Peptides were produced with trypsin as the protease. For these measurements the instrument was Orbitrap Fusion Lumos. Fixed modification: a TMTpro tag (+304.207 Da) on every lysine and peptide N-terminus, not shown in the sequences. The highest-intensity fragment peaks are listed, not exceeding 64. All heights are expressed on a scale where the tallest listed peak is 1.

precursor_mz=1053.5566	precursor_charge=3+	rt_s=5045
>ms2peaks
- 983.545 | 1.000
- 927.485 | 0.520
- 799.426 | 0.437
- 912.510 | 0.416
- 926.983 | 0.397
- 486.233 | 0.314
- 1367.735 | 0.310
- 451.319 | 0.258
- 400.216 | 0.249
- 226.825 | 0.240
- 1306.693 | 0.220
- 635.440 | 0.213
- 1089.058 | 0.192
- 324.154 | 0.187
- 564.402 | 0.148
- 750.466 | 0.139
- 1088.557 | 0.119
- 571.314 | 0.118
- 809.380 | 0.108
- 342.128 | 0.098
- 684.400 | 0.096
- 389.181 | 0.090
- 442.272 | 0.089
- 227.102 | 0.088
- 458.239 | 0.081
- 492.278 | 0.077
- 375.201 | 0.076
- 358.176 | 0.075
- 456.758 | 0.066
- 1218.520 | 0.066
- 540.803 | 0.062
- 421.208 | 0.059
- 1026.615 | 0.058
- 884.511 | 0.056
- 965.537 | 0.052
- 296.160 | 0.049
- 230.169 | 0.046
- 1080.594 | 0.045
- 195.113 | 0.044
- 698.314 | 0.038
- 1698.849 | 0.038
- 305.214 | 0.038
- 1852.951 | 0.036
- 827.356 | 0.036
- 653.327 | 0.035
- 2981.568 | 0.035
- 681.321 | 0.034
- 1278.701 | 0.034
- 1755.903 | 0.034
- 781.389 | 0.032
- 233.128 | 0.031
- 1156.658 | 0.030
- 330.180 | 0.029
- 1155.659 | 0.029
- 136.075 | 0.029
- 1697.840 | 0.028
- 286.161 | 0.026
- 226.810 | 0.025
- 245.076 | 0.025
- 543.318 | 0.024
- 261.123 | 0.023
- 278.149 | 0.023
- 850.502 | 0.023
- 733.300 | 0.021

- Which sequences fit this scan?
  HELDIAPPEPPYQPDEIYDALK 99%

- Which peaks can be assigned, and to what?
  451.319 is y1, 564.402 is y2, 635.440 is y3, 750.466 is y4, 1026.615 is y6, 1155.659 is y7, 1367.735 is y9, 1755.903 is y12, 1852.951 is y13, 926.983 is y13(2+), 1088.557 is y16(2+), 442.272 is b1, 571.314 is b2, 286.161 is b2(2+), 684.400 is b3, 799.426 is b4, 400.216 is b4(2+), 912.510 is b5, 456.758 is b5(2+), 983.545 is b6, 492.278 is b6(2+), 1080.594 is b7, 540.803 is b7(2+), 1306.693 is b9, 965.537 is b6-18, 543.318 is a2, 884.511 is a5, 1278.701 is a9, 195.113 is int(PP), 227.102 is int(PE), 233.128 is int(PY-28), 245.076 is int(DE), 261.123 is int(PY), 324.154 is int(PPE), 342.128 is int(PDE), 358.176 is int(PPY), 389.181 is int(PYQ), 421.208 is int(PPEP), 486.233 is int(PPYQ), 681.321 is int(PPEPPY), 698.314 is int(PPYQPD), 733.300 is int(PDEIYD), 136.075 is Imm-Y, 305.214 is cleaved tag, 927.485 is y13(2+)+i, 1089.058 is y16(2+)+i, 1156.658 is y7+i

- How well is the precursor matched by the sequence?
  By calculation the m/z is 1053.5562, which means an error of +0.3 ppm.

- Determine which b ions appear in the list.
  b1, b2, b3, b4, b5, b6, b7 and b9.

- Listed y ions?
  y1, y2, y3, y4, y6, y7, y9, y12, y13 and y16.